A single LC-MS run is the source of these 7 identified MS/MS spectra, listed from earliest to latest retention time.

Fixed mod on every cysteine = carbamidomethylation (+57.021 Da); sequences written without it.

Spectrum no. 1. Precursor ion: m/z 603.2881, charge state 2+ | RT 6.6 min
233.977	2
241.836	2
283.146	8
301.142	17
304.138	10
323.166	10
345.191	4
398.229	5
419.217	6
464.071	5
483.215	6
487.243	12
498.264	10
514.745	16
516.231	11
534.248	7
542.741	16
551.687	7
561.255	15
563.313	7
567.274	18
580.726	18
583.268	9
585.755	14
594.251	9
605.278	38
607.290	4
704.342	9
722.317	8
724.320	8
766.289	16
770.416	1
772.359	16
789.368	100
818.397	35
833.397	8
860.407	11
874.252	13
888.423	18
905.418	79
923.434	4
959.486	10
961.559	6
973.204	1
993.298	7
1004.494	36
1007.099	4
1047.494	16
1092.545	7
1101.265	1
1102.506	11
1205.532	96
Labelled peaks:
* 419.217 = y4
* 516.231 = y5-H2O
* 534.248 = y5
* 583.268 = b6-H2O
* 605.278 = y6
* 704.342 = y7
* 818.397 = y8
* 860.407 = a9
* 888.423 = b9
* 905.418 = y9
* 1004.494 = y10
Peptide matches:
* NSVSNVADTNGK (99%)
Chemical formula: C47H80N16O21 | Precursor error: -5.6 ppm | Neutral mass: 1204.562 Da

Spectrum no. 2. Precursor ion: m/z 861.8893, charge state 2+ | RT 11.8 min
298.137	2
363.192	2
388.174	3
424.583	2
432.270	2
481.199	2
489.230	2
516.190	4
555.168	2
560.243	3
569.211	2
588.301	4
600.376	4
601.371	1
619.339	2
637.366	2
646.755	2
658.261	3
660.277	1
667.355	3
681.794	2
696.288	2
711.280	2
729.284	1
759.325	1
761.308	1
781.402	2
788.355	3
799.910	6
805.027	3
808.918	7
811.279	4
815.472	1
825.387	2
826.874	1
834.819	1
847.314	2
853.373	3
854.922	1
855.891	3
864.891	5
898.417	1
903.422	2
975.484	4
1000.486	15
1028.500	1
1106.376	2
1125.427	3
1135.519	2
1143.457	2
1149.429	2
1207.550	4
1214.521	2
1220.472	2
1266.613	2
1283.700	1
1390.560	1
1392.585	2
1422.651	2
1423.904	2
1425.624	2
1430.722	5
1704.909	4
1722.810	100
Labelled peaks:
* 600.376 = y6
* 815.472 = y8
* 853.373 = parent-NH3++
* 975.484 = y9
* 1106.376 = b10-NH3
* 1135.519 = y10
* 1220.472 = b11
* 1390.560 = b13
* 1422.651 = y13
Peptide matches:
* ATQSEACCNTPAVVSK (90%)
Chemical formula: C68H115N21O27S2 | Precursor error: -4.2 ppm | Neutral mass: 1721.764 Da

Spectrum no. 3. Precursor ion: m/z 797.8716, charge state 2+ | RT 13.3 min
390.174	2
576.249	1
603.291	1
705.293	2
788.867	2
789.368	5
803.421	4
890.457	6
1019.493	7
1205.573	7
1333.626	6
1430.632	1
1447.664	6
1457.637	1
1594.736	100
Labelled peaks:
* 390.174 = b4
* 576.249 = b5
* 603.291 = y10++
* 705.293 = b6
* 788.867 = parent-H2O++
* 789.368 = parent-NH3++
* 803.421 = y7
* 890.457 = y8
* 1019.493 = y9
* 1205.573 = y10
* 1333.626 = y12
* 1430.632 = b13-H2O
* 1447.664 = y13
* 1594.736 = parent
Peptide matches:
* FNGAWESGNEEVKK (90%)
Chemical formula: C70H103N19O24 | Precursor error: -8.6 ppm | Neutral mass: 1593.729 Da

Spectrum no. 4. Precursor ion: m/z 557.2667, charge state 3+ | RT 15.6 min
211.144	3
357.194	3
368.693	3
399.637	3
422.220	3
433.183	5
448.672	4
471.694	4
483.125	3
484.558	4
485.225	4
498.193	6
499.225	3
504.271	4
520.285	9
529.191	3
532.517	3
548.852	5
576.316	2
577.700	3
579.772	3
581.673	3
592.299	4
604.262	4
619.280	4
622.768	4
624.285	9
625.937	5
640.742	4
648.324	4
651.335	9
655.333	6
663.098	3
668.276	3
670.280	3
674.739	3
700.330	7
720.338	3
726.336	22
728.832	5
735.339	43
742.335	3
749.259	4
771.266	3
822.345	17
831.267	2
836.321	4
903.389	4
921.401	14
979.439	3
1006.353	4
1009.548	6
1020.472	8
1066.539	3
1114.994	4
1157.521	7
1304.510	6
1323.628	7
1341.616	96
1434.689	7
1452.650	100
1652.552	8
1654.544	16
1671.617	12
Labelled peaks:
* 520.285 = int. PSHVV
* 604.262 = y5
* 726.336 = y13-H2O++
* 735.339 = y13++
* 822.345 = y7
* 903.389 = y8-H2O
* 921.401 = y8
* 1020.472 = y9
* 1066.539 = b10
* 1157.521 = y10
* 1323.628 = y12-H2O
* 1341.616 = y12
* 1452.650 = y13-NH3
Peptide matches:
* SIQPSHVVSMENADR (99%)
Chemical formula: C68H112N22O25S | Precursor error: -6.4 ppm | Neutral mass: 1668.778 Da

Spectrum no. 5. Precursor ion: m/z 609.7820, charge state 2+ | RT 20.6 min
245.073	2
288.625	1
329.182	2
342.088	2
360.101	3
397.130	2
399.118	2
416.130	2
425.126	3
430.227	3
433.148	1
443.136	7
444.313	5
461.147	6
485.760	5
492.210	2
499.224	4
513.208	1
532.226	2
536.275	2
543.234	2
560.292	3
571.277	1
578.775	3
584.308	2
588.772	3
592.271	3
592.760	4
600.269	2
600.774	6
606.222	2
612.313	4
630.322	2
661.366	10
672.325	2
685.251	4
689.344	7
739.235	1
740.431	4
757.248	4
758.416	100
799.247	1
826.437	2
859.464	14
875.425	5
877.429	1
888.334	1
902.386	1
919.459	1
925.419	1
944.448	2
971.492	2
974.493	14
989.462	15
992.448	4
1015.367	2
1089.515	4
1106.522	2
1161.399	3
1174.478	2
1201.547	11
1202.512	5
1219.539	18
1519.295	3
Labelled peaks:
* 245.073 = b2
* 342.088 = b3-H2O
* 360.101 = b3
* 443.136 = b4-H2O
* 444.313 = y4
* 461.147 = b4
* 600.774 = parent-H2O++
* 612.313 = int. PGCIAL
* 661.366 = y6
* 758.416 = y7
* 859.464 = y8
* 888.334 = b8
* 974.493 = y9
* 1089.515 = y10
Peptide matches:
* EDDTPGCIALK (99%)
Chemical formula: C50H83N13O20S | Precursor error: -8.5 ppm | Neutral mass: 1217.549 Da

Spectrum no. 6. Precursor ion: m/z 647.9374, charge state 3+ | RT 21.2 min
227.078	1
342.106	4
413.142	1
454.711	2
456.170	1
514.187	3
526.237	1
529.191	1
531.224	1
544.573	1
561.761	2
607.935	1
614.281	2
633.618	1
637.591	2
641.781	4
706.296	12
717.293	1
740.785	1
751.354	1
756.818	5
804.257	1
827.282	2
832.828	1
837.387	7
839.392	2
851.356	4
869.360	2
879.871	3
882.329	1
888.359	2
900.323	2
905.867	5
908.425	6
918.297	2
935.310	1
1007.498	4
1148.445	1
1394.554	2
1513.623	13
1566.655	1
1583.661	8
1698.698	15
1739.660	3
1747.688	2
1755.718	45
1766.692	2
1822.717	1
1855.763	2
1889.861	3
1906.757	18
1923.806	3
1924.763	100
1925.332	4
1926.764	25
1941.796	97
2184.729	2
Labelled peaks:
* 454.711 = y8++
* 531.224 = b5
* 561.761 = y10++
* 641.781 = y11++
* 706.296 = y12++
* 756.818 = y13++
* 837.387 = y7
* 869.360 = y16-H2O++
* 908.425 = y8
* 935.310 = b8
* 1007.498 = y9
* 1394.554 = y12-NH3
* 1566.655 = y14-NH3
* 1583.661 = y14
* 1698.698 = y15
* 1755.718 = y16
* 1941.796 = parent
Peptide matches:
* WGDATECDVASHTMYAK (99%)
Chemical formula: C82H120N22O29S2 | Precursor error: -6.7 ppm | Neutral mass: 1940.790 Da

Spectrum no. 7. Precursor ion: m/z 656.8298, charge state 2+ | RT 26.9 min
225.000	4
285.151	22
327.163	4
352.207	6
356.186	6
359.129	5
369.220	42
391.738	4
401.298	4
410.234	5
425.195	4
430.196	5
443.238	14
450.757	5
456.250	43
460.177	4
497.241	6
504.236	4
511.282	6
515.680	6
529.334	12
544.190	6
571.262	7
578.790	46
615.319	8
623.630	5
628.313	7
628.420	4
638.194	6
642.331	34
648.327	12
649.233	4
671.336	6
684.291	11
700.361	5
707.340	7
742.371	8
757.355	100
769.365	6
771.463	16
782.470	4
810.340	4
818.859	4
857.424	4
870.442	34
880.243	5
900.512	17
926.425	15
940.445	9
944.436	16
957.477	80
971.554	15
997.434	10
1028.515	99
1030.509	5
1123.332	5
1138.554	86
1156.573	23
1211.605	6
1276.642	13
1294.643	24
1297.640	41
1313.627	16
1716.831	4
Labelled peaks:
* 285.151 = b3
* 356.186 = b4
* 369.220 = y3
* 456.250 = y4
* 578.790 = y10++
* 628.313 = y11++
* 642.331 = y5
* 648.327 = parent-NH3++
* 671.336 = b7
* 757.355 = y6
* 857.424 = b8
* 870.442 = y7
* 926.425 = b9-H2O
* 940.445 = y8-NH3
* 944.436 = b9
* 957.477 = y8
* 1028.515 = y9
* 1138.554 = b11
* 1156.573 = y10
Peptide matches:
* GVQASIDWSPPR (99%)
Chemical formula: C58H89N17O18 | Precursor error: -9.2 ppm | Neutral mass: 1311.645 Da

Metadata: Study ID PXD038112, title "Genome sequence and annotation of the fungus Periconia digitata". The sample material stems from Periconia digitata. Peptides were generated by digestion with trypsin. Spectra from timsTOF Pro.